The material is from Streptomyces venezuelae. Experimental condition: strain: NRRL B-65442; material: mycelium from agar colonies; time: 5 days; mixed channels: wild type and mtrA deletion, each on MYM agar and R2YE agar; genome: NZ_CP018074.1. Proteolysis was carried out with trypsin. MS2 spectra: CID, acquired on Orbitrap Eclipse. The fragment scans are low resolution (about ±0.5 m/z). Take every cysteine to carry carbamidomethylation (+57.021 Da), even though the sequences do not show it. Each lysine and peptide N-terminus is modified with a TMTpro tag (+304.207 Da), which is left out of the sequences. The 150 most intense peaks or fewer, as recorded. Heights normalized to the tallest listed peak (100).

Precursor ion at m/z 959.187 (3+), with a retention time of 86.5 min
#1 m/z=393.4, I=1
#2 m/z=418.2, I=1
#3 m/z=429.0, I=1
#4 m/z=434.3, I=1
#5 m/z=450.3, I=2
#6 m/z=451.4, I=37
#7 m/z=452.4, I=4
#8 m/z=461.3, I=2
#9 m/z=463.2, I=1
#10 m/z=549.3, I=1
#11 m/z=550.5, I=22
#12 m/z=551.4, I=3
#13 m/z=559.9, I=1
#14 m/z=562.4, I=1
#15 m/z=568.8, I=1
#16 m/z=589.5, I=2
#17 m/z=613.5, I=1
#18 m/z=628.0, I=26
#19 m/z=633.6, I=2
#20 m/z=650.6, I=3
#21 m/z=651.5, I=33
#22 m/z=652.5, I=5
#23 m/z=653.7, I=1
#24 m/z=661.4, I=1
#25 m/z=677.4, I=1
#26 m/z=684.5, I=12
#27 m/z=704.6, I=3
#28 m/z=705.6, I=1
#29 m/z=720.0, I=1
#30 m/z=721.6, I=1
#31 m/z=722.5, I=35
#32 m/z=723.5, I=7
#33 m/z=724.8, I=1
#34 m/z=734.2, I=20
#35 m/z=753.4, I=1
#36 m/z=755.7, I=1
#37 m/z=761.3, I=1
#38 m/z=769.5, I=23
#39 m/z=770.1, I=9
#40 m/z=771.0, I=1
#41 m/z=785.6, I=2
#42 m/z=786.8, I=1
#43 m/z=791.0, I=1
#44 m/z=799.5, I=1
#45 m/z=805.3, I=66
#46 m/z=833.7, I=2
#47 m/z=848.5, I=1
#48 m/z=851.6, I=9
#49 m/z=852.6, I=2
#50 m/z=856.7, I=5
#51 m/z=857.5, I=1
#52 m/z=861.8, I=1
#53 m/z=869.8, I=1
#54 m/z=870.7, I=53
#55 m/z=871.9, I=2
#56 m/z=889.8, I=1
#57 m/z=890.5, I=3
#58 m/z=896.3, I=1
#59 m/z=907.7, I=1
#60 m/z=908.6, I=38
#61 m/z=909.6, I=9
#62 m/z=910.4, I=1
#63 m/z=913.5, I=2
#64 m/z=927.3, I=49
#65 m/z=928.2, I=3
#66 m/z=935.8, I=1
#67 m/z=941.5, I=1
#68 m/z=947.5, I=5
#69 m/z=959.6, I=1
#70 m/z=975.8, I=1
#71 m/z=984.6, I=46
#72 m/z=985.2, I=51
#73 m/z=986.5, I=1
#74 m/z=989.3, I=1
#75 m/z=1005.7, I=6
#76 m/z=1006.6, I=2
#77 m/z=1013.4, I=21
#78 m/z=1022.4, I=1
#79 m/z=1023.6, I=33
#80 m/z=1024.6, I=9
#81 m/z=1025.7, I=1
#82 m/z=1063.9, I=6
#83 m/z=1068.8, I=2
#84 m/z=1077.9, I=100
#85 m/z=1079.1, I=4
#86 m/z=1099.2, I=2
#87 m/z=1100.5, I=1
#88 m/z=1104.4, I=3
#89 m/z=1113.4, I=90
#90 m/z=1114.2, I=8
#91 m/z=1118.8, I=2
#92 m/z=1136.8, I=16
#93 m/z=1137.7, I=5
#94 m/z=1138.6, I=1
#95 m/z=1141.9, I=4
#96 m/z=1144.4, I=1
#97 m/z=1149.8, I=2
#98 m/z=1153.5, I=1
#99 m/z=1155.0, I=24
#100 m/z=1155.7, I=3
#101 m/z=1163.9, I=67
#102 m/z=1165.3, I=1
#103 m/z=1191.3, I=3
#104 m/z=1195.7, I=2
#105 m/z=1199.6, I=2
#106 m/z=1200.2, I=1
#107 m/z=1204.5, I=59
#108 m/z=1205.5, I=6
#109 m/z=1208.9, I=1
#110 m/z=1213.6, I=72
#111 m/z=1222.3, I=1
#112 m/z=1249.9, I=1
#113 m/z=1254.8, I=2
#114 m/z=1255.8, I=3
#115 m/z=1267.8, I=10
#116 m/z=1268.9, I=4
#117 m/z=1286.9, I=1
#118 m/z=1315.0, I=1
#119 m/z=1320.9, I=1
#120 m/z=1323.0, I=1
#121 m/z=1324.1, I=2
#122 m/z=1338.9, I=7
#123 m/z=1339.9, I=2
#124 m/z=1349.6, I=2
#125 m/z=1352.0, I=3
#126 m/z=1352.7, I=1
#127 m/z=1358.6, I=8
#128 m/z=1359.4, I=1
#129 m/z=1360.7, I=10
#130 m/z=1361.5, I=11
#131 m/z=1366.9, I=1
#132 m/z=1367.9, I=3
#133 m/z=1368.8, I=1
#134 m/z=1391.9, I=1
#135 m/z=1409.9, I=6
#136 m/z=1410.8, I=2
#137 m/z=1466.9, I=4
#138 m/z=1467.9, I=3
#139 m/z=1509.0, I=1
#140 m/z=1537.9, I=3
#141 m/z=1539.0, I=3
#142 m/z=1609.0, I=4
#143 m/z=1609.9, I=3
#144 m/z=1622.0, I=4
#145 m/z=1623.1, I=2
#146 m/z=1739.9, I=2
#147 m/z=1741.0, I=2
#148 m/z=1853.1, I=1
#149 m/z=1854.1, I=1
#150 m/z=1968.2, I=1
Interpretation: RQPVAEN(-17.03)GDIVAAMLDGEATVK (confidence 0.65) or anything else (confidence 0.35)
Observed mass: 2874.539 Da
What each peak is:
m/z 451.4: y1
m/z 452.4: y1 M+1
m/z 550.5: y2
m/z 551.4: y2 M+1
m/z 628.0: b9^2+
m/z 651.5: y3
m/z 652.5: y3 M+1
m/z 684.5: b10^2+
m/z 704.6: y4-H2O
m/z 705.6: y4-H2O M+1
m/z 722.5: y4
m/z 723.5: y4 M+1
m/z 734.2: b11^2+
m/z 769.5: b12^2+
m/z 785.6: b4
m/z 786.8: b4 M+1
m/z 805.3: b13^2+
m/z 851.6: y5
m/z 852.6: y5 M+1
m/z 856.7: b5
m/z 870.7: b14^2+
m/z 890.5: y6-H2O
m/z 908.6: y6
m/z 909.6: y6 M+1
m/z 927.3: b15^2+
m/z 984.6: b16^2+
m/z 1005.7: y7-H2O
m/z 1006.6: y7-H2O M+1
m/z 1013.4: b17^2+
m/z 1023.6: y7
m/z 1024.6: y7 M+1
m/z 1077.9: b18^2+
m/z 1113.4: b19^2+
m/z 1118.8: y8-H2O
m/z 1136.8: y8
m/z 1137.7: y8 M+1
m/z 1155.0: b20-H2O^2+ or b20-NH3^2+
m/z 1163.9: b20^2+
m/z 1213.6: b21^2+
m/z 1254.8: b9
m/z 1267.8: y9
m/z 1268.9: y9 M+1
m/z 1338.9: y10
m/z 1339.9: y10 M+1
m/z 1367.9: b10
m/z 1368.8: b10 M+1
m/z 1409.9: y11
m/z 1410.8: y11 M+1
m/z 1466.9: b11
m/z 1467.9: b11 M+1
m/z 1537.9: b12
m/z 1539.0: b12 M+1
m/z 1609.0: b13
m/z 1609.9: b13 M+1
m/z 1622.0: y13
m/z 1623.1: y13 M+1